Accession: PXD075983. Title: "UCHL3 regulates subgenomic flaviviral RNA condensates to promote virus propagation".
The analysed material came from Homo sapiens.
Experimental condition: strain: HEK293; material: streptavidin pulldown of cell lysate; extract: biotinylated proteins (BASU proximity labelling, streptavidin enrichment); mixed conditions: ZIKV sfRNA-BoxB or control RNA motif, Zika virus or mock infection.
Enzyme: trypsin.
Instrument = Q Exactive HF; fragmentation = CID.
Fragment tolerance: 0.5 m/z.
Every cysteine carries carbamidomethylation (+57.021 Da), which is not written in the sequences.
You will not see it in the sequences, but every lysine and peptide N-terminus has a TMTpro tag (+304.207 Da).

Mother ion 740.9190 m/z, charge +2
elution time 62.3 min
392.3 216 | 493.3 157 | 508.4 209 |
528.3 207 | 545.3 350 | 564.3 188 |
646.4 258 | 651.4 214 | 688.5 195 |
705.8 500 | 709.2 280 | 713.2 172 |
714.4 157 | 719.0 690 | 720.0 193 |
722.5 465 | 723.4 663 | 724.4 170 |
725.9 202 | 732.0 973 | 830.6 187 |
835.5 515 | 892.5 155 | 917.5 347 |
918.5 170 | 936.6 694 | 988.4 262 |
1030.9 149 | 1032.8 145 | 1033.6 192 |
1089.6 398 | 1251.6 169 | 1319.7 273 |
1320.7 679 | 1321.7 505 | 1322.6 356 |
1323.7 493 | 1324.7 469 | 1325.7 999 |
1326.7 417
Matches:
#1 STASAITPSVSR (prob. 99%)
Mods: only the fixed ones
Formula: C56[13C]7H110N16[15N]2O22
Precursor mass error: +1.1 ppm
Matched intensity: 40%
Cleavages seen: 8 of 11
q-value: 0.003
Protein match: Keratin, type II cytoskeletal 5 (KRT5, P13647)
Position in protein: 18-29
Organism: Homo sapiens
Neutral mass: 1479.823 Da
Residues whose order the peaks leave open: S9-R12
Fragment ions:
392.3 216 b1 | 493.3 157 b2 | 508.4 209 unassigned |
528.3 207 y5-NH3 | 545.3 350 y5 | 564.3 188 b3 |
646.4 258 y6 | 651.4 214 b4 | 688.5 195 unassigned |
705.8 500 unassigned | 709.2 280 unassigned | 713.2 172 unassigned |
714.4 157 unassigned | 719.0 690 unassigned | 720.0 193 unassigned |
722.5 465 b5 | 723.4 663 unassigned | 724.4 170 unassigned |
725.9 202 unassigned | 732.0 973 precursor-H2O++ | 830.6 187 y8 |
835.5 515 b6 | 892.5 155 unassigned | 917.5 347 y9 |
918.5 170 unassigned | 936.6 694 b7 | 988.4 262 y10 |
1030.9 149 unassigned | 1032.8 145 unassigned | 1033.6 192 b8 |
1089.6 398 y11 | 1251.6 169 unassigned | 1319.7 273 unassigned |
1320.7 679 unassigned | 1321.7 505 unassigned | 1322.6 356 unassigned |
1323.7 493 unassigned | 1324.7 469 unassigned | 1325.7 999 unassigned |
1326.7 417 unassigned